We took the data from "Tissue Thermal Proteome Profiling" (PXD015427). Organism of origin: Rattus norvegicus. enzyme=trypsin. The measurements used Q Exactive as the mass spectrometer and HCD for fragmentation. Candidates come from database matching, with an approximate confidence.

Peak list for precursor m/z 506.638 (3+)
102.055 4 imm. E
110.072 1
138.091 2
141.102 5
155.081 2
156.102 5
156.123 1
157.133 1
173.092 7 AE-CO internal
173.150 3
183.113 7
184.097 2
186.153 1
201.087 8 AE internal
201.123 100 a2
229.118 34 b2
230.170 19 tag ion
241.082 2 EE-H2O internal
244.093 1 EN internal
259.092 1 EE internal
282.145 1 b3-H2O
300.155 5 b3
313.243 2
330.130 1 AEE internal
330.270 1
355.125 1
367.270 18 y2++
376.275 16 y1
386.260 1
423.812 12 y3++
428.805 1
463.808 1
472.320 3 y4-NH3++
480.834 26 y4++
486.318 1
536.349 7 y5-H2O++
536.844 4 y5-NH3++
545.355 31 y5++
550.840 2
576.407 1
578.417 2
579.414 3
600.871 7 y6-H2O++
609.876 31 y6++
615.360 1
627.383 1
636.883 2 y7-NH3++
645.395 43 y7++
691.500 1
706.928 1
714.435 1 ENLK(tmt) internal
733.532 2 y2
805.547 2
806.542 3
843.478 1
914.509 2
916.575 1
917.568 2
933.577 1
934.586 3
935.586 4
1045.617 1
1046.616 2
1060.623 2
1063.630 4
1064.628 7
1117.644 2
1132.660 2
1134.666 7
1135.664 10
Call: DLAEENLK(tmt)K(tmt) (very high)
Elemental formula: C61[13C]8H118N14[15N]2O21; Monoisotopic mass: 1516.8867 Da; Share of listed intensity explained: 78%; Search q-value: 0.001; Species: Rattus norvegicus; Residues whose order the peaks leave open: D1-L2